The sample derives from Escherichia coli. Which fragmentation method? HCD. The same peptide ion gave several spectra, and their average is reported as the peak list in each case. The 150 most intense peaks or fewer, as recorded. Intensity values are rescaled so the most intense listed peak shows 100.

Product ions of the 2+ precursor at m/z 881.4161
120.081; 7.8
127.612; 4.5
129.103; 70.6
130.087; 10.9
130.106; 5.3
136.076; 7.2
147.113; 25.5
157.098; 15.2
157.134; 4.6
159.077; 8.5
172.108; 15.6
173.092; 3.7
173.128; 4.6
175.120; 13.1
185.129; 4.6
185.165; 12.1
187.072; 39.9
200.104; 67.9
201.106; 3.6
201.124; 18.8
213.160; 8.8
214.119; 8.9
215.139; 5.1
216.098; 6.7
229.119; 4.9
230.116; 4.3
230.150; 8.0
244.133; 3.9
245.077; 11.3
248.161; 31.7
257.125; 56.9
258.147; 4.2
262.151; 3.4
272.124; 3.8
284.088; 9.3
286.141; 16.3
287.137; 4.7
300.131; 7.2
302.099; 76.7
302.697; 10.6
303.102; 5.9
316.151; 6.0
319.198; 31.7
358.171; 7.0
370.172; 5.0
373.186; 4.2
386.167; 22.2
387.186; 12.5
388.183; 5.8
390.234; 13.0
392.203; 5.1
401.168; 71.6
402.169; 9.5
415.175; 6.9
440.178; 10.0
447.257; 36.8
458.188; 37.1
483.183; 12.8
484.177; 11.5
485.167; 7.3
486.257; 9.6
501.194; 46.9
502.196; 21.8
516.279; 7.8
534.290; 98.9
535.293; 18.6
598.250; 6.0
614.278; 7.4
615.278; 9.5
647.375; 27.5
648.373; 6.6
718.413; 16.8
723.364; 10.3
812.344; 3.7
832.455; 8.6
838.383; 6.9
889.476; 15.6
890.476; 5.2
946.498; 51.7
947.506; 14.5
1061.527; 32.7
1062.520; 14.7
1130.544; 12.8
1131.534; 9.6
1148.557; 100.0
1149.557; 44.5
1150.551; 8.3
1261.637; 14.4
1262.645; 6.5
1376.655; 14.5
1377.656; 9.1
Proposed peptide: (+43.01)-GVGEDISDGGNAISGAATK 99%
Modifications: carbamylation on the N-terminus
Theoretical neutral mass: 1760.8177 Da
Intensity explained: 84%
Backbone bonds with an ion: 17 of 18
Source protein: Entericidin B (ecnB, P0ADB7)
Organism: Escherichia coli
Residues the ladder does not order: G1-V2
Fragment matches:
* 129.103 = y1-H2O
* 130.087 = y1-NH3
* 130.106 = y1-H2O 13C
* 147.113 = y1
* 157.098 = VG internal
* 157.134 = AI-CO internal
* 159.077 = GE-CO internal
* 172.108 = a2
* 173.092 = AT internal
* 173.128 = IS-CO internal
* 185.129 = AI internal
* 187.072 = GE internal
* 200.104 = b2
* 201.106 = b2 13C
* 201.124 = IS internal
* 216.098 = SGA internal
* 229.119 = DI internal
* 230.150 = y2-H2O
* 244.133 = AAT internal
* 245.077 = ED internal
* 248.161 = y2
* 257.125 = b3
* 258.147 = ISG internal
* 284.088 = GED-H2O internal
* 286.141 = VGE internal
* 287.137 = SGAA internal
* 300.131 = GGNA internal
* 302.099 = GED internal
* 303.102 = GED internal 13C
* 316.151 = DIS internal
* 319.198 = y3
* 358.171 = a4
* 386.167 = b4
* 390.234 = y4
* 401.168 = VGED internal
* 402.169 = VGED internal 13C
* 447.257 = y5
* 483.183 = b5-H2O
* 501.194 = b5
* 502.196 = b5 13C
* 516.279 = y6-H2O
* 534.290 = y6
* 535.293 = y6 13C
* 614.278 = b6
* 647.375 = y7
* 648.373 = y7 13C
* 718.413 = y8
* 832.455 = y9
* 889.476 = y10
* 890.476 = y10 13C
* 946.498 = y11
* 947.506 = y11 13C
* 1061.527 = y12
* 1062.520 = y12 13C
* 1130.544 = y13-H2O
* 1131.534 = y13-H2O 13C
* 1148.557 = y13
* 1149.557 = y13 13C
* 1150.551 = y13 13C2
* 1261.637 = y14
* 1262.645 = y14 13C